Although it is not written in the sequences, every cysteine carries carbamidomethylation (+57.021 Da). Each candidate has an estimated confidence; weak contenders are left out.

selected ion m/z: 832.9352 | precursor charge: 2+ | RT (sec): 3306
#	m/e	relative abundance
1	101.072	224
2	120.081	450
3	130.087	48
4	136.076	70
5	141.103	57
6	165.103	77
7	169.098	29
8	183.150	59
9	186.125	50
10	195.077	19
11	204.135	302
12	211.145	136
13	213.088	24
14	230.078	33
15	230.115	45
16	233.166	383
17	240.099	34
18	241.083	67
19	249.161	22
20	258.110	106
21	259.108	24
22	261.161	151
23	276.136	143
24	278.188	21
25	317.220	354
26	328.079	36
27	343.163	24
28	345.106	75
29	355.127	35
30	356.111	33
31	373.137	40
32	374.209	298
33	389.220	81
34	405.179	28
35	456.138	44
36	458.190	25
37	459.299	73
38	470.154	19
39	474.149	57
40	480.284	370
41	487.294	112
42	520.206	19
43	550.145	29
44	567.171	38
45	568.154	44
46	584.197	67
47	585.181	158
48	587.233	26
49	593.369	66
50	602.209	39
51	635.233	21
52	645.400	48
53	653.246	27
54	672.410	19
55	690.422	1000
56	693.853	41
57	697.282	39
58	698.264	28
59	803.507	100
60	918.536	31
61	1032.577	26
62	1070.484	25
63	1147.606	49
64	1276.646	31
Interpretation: LFQEDNDIPLYLKG (confidence 0.99)
Intensity explained: 81% | Bonds covered: 11 of 13 | Protein: Cytochrome c oxidase subunit 7A1, mitochondrial (COX7A1, P24310) | Protein's organism: Homo sapiens | Precursor neutral mass: 1663.856 Da | Order taken from the database: L1-F2, K13-G14
Identified fragments: 204.135 [y2]; 317.220 [y3]; 480.284 [y4]; 593.369 [y5]; 690.422 [y6]; 803.507 [y7]; 918.536 [y8]; 1032.577 [y9]; 1147.606 [y10]; 1276.646 [y11]; 261.161 [b2]; 389.220 [b3]; 186.125 [y2-H2O]; 693.853 [y12-H2O 2+]; 233.166 [a2]; 183.150 [internal IP-CO]; 211.145 [internal IP]; 230.078 [internal DN]; 230.115 [internal QE-CO]; 240.099 [internal QE-H2O]; 258.110 [internal QE]; 276.136 [internal FQ]; 343.163 [internal NDI]; 345.106 [internal DND]; 355.127 [internal QED-H2O]; 373.137 [internal QED]; 374.209 [internal PLY]; 405.179 [internal FQE]; 458.190 [internal DNDI]; 474.149 [internal EDND]; 487.294 [internal IPLY]; 520.206 [internal FQED]; 101.072 [imm. Q]; 120.081 [imm. F]; 136.076 [imm. Y]

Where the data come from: The sample comes from Homo sapiens. Experimental condition: clinical group: histologically normal; time: adult; material: heart; extract: basic reversed-phase peptide fractionation; method: basic reversed-phase fractionation, LTQ Orbitrap Velos; fraction: 25. The peptide ions were fragmented by HCD.